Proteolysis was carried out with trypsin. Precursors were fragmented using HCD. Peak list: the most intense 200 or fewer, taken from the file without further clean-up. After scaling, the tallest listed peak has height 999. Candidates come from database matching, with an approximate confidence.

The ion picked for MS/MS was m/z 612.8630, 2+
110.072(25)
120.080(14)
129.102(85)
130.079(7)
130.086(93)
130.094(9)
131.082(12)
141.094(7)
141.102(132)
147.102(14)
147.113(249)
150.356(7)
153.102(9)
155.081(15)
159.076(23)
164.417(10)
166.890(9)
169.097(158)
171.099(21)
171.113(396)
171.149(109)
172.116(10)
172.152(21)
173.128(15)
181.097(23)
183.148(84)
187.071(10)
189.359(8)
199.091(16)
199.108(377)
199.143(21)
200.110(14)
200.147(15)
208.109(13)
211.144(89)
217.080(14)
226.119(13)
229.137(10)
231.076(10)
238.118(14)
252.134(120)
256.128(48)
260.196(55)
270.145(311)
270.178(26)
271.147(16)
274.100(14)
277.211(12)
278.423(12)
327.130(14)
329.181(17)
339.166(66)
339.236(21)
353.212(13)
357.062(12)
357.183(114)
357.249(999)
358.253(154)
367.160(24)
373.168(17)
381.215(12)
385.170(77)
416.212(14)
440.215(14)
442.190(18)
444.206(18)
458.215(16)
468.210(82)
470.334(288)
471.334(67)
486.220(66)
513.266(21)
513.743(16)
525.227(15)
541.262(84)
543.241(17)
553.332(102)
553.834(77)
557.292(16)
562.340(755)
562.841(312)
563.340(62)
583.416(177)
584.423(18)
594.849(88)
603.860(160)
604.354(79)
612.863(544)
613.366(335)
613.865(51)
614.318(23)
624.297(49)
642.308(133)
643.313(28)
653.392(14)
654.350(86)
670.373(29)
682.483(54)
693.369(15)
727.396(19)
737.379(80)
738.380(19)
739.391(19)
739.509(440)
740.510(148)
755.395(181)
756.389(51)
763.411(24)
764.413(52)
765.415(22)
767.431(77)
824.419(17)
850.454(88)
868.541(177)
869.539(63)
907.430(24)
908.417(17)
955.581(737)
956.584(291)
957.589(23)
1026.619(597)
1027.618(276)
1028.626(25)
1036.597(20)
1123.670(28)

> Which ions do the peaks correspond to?
m/z 357.249: y3
m/z 562.340: y11++
m/z 955.581: y9
m/z 1026.619: y10
m/z 612.863: p++
m/z 739.509: y7
m/z 171.113: a2
m/z 199.108: b2
m/z 613.366: p++ 13C
m/z 562.841: y11++ 13C
m/z 270.145: b3
m/z 956.584: y9 13C
m/z 470.334: y4
m/z 1027.618: y10 13C
m/z 147.113: y1
m/z 755.395: b8
m/z 583.416: y5
m/z 603.860: p-H2O++
m/z 169.097: internal PA
m/z 358.253: y3 13C
m/z 740.510: y7 13C
m/z 642.308: b7
m/z 141.102: internal PA-CO
m/z 252.134: b3-H2O
m/z 553.332: y11-H2O++
m/z 130.086: y1-NH3
m/z 211.144: internal LP
m/z 129.102: y1-H2O
m/z 183.148: internal LP-CO
m/z 541.262: internal PASQ(+0.98)GV
m/z 468.210: b5-H2O
m/z 737.379: b8-H2O
m/z 385.170: internal PASQ(+0.98)
m/z 553.834: y11-H2O++ 13C
m/z 471.334: y4 13C
m/z 486.220: b5
m/z 339.166: b4-H2O
m/z 563.340: y11++ 13C2
m/z 260.196: y2
m/z 682.483: y6
m/z 613.865: p++ 13C2
m/z 624.297: b7-H2O
m/z 256.128: internal PAS
m/z 643.313: b7 13C
m/z 1123.670: y11
m/z 1028.626: y10 13C2
m/z 181.097: b2-H2O
m/z 614.318: a7
m/z 159.076: internal AS
m/z 957.589: y9 13C2
m/z 727.396: a8
m/z 738.380: b8-H2O 13C
m/z 584.423: y5 13C
m/z 442.190: internal PASQ(+0.98)G
m/z 543.241: b6
m/z 271.147: b3 13C
m/z 525.227: b6-H2O
m/z 217.080: internal SQ(+0.98)
m/z 200.110: b2 13C
m/z 238.118: internal PAS-H2O
m/z 131.082: internal AS-CO
m/z 172.116: a2 13C
m/z 187.071: internal Q(+0.98)G

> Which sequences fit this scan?
TPASQ(+0.98)GVILPIK
Est. probability: 99%